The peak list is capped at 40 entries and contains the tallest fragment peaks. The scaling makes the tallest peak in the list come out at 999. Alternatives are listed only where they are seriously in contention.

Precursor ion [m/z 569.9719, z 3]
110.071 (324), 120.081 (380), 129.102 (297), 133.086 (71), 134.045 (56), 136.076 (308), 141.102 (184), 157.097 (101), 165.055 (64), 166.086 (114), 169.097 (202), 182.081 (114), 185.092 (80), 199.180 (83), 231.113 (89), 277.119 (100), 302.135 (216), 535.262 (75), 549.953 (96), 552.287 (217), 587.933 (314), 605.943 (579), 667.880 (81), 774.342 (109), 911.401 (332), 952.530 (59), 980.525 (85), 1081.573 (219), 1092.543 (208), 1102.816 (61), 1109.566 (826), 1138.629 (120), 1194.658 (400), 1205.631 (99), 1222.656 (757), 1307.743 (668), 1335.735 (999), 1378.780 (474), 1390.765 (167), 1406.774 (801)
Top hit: LPRAREQEELLAPAD
Est. probability: 0.90
Mods: none; Intensity explained: 56%; Backbone bonds with an ion: 6 of 14; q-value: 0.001; Source protein: Thymidine phosphorylase (TYMP, P19971); Protein positions: 372-386; Stretches of unproven order: L1-E8, P13-A14
Annotation: 134.045 = y1, 302.135 = y3, 952.530 = a8, 980.525 = b8, 1081.573 = a9, 1092.543 = b9-NH3, 1109.566 = b9, 1194.658 = a10, 1205.631 = b10-NH3, 1222.656 = b10, 1307.743 = a11, 1335.735 = b11, 1378.780 = a12, 1406.774 = b12

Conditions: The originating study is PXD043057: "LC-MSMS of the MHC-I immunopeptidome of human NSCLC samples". The origin of the sample is Homo sapiens. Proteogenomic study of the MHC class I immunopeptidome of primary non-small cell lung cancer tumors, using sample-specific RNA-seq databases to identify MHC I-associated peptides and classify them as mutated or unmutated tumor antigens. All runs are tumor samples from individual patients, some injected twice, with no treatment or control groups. Sample conditions: material: lung tumor tissue; clinical group: non-small cell lung carcinoma; extract: MHC class I immunoprecipitation (W6/32), eluted peptides. The peptides were measured without protease digestion. Note that the instrument was orbitrap.